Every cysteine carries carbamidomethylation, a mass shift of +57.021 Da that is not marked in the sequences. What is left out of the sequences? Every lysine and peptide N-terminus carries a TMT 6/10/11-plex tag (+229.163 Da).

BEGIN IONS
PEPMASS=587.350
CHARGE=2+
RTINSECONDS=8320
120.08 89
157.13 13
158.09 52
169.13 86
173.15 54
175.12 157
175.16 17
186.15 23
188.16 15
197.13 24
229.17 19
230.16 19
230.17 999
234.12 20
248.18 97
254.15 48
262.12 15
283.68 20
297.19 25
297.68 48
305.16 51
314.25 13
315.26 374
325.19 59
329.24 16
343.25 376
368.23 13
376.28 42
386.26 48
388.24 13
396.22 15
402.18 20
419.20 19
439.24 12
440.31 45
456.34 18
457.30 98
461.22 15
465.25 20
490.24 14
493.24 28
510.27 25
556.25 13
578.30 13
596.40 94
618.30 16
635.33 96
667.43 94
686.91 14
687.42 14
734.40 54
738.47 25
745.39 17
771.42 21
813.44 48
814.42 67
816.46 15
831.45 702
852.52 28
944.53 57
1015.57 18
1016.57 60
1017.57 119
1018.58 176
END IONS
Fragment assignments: 175.12 [y1 +R]; 578.30 [y5]; 635.33 [y6 +G]; 734.40 [y7 +V]; 831.45 [y8 +P]; 343.25 [b1 +L]; 440.31 [b2 +P]; 596.40 [b4 +VG]; 667.43 [b5 +A]; 738.47 [b6 +A]; 852.52 [b7 +N]; 158.09 [y1-NH3]; 305.16 [y2-NH3]; 419.20 [y3-NH3]; 490.24 [y4-NH3]; 618.30 [y6-NH3]; 814.42 [y8-NH3]; 315.26 [a1]; 169.13 [PV-CO internal]; 197.13 [PV internal]; 234.12 [NF-CO internal]; 254.15 [PVG internal]; 262.12 [NF internal]; 325.19 [PVGA internal]; 396.22 [PVGAA internal]; 510.27 [PVGAAN internal]; 120.08 [imm. F]; 230.17 [cleaved tag]
Putative IDs:
  LPVGAANFR | near certain, 99%
Calculated mass: 1172.6869 Da
Backbone bonds with an ion: 8 of 8
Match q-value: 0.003
From protein: Alpha-enolase (ENO1, P06733)
Location: 171-179
Taxon: Homo sapiens
Neutral mass: 1172.685 Da

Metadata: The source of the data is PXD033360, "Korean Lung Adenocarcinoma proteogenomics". Sample species: Homo sapiens. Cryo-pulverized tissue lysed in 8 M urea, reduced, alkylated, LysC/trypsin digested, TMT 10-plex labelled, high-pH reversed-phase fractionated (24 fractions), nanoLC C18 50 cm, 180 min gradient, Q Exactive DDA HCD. Sample conditions: material: lung tissue; clinical group: never-smoker lung adenocarcinoma without EGFR or ALK alteration; extract: tryptic peptides, high-pH reversed-phase fraction, global proteome; fraction: 18. Digest: trypsin. The spectra come from Q Exactive, and fragmentation was by HCD.